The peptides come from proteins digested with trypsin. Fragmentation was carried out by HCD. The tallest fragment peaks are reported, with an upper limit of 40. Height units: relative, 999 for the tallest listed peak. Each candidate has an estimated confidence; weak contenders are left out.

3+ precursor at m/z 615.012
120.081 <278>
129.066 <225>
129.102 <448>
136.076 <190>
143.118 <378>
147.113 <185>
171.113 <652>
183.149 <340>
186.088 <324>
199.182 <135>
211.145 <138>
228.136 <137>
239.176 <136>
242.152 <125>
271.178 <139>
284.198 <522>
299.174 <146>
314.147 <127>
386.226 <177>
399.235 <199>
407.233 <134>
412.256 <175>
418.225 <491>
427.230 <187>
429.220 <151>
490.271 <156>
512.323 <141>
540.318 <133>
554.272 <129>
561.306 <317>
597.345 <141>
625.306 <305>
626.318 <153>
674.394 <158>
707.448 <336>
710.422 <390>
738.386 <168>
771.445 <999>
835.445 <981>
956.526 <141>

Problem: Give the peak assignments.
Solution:
147.113  y1
407.233  y3
554.272  y4
625.306  y5
738.386  y6
835.445  y7
418.225  y7²⁺
171.113  b2
284.198  b3
710.422  b9
129.102  y1-H2O
490.271  y4-CH4SO
561.306  y5-CH4SO
674.394  y6-CH4SO
771.445  y7-CH4SO
386.226  y7-CH4SO²⁺
956.526  y9-CH4SO
143.118  a2
129.066  internal GA
183.149  internal PL-CO
186.088  internal GQ
211.145  internal PL
228.136  internal GGI
242.152  internal LGA
299.174  internal IGQ
429.220  internal PLAM[Oxidation]

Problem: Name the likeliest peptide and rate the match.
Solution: VAILGAAGGIGQPLAM[Oxidation]LM[Oxidation]K
P(correct): 99%

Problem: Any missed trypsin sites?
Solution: Missed sites: 0.

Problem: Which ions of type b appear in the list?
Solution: b2, b3 and b9.

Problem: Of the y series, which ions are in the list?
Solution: y1, y3, y4, y5, y6 and y7.

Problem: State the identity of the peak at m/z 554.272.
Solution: The peak at m/z 554.272 is y4: the last 4 residues (MLMK), charge 1+.